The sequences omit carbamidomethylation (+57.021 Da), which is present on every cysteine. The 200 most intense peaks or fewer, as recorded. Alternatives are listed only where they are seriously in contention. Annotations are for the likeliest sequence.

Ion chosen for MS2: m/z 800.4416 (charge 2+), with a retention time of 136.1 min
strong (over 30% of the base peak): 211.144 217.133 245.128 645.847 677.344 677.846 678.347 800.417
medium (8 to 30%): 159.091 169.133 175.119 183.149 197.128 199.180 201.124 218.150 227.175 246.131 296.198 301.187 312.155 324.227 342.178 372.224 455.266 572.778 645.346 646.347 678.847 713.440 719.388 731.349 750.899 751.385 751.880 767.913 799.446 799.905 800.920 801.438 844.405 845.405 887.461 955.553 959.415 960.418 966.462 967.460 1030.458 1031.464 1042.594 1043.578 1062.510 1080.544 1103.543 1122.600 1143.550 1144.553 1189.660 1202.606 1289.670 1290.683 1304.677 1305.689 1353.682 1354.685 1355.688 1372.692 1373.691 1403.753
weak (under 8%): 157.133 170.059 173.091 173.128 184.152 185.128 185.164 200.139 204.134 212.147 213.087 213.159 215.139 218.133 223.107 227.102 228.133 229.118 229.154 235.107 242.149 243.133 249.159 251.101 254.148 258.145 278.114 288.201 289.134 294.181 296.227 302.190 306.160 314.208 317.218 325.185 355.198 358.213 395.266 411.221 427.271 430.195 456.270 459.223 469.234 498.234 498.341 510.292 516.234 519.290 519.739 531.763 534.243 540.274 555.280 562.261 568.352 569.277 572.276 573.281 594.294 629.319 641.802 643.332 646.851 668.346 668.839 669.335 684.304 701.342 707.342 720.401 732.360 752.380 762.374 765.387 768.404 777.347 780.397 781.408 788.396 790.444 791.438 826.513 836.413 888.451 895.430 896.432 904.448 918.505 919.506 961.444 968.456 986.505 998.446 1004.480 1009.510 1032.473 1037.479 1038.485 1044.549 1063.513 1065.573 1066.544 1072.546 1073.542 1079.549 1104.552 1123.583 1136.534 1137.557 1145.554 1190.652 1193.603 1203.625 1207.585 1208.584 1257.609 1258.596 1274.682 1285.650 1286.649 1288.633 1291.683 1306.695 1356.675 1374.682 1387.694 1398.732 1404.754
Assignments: 175.119 = y1 | 288.201 = y2 | 498.341 = y4 | 713.440 = y6 | 826.513 = y7 | 955.553 = y8 | 1042.594 = y9 | 1189.660 = y10 | 1304.677 = y11 | 1403.753 = y12 | 750.899 = y13^2+ | 197.128 = b2 | 296.198 = b3 | 411.221 = b4 | 887.461 = b8 | 540.274 = b5-H2O | 169.133 = a2 | 791.438 = precursor-H2O^2+ | 1305.689 = y11 13C | 1306.695 = y11 13C2 | 1404.754 = y12 13C
Proposed sequence: VPVDFSEITNPLLR (90%)
Modifications: none; Theoretical neutral mass: 1598.8668 Da; Share of listed intensity explained: 12%; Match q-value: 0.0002; From protein: UspA domain-containing protein (aq_855, O67022); Taxon: Aquifex aeolicus; Residues the ladder does not order: T9-N10, P11-L12

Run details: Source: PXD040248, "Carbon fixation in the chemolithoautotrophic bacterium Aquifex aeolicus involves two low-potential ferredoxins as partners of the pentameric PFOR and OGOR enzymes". Sample species: Aquifex aeolicus. Sample conditions: strain: VF5; material: cells; medium: SME mineral medium with thiosulfate under H2/CO2; time: late exponential phase; extract: total protein extract (5% SDS), S-Trap digestion. For digestion, trypsin was used. Note that the data were acquired on Q Exactive with HCD fragmentation.